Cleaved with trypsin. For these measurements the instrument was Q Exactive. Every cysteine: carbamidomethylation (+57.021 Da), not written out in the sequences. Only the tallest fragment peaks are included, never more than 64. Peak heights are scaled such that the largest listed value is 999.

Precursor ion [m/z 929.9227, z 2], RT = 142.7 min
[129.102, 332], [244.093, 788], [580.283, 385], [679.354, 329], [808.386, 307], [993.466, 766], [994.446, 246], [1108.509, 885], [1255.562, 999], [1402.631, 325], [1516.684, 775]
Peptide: DAGVNFFDNAEVYANGR
Certainty: almost certain, 99%
Not ruled out: none close
Chemical formula: C81H115N23O28
Monoisotopic mass: 1857.8282 Da
Precursor mass error: +1.4 ppm
Neutral mass: 1857.831 Da
Fragment assignments: {"244.093": "b3", "580.283": "y5", "679.354": "y6", "808.386": "y7", "993.466": "y9", "1108.509": "y10", "1255.562": "y11", "1402.631": "y12", "1516.684": "y13"}